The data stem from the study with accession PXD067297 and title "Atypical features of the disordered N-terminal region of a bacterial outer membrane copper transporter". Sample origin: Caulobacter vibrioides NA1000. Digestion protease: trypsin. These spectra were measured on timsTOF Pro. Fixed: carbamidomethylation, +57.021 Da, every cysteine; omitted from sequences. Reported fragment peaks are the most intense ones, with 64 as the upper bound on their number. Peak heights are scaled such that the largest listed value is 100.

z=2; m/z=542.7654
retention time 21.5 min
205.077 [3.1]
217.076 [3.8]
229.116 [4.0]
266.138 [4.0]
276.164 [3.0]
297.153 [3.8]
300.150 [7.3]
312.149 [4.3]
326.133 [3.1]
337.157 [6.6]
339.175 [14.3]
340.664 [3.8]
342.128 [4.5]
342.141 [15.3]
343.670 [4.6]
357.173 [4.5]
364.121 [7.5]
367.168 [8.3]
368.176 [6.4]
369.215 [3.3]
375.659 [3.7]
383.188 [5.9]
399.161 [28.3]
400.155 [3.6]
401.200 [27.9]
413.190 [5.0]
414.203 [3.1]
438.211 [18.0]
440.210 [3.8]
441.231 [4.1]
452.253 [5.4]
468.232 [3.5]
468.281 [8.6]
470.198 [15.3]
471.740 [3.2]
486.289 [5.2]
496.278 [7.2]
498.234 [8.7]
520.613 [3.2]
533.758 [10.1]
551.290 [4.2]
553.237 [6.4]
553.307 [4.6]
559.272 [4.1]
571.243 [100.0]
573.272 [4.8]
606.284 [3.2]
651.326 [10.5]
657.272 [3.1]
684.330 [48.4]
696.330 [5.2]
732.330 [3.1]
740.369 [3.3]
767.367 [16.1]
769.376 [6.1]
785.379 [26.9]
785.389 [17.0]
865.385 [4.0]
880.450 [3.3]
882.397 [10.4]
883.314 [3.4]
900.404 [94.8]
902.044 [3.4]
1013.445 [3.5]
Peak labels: y_3 342.141, y_4 399.161, y_5 470.198, y_6 571.243, y_7 684.330, y_8 785.379, y_9 900.404, b_3 300.150, b_4 401.200, b_9 880.450, y_6-H2O 553.237, y_8-H2O 767.367, y_9-H2O 882.397, y_10-H2O²⁺ 498.234, b_4-H2O 383.188, b_5-H2O 496.278, precursor-H2O²⁺ 533.758, int. ID 229.116
Best hit: AIDTITAGHAD
Estimated confidence: 99%
Lower-ranked matches: nothing close
Modified residues: none; Chemical formula: C45H73N13O18; Calculated monoisotopic mass: 1083.5197 Da; Mass error: -3.1 ppm; Bonds covered: 8 of 10; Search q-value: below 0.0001; Protein match: Amino acid transporter (CCNA_00435, A0A0H3C3Q5); Protein positions: 16-26; Organism: Caulobacter vibrioides; Termini: one end was not made by the enzyme; Order not fixed by the main ion series: A1-I2, A10-D11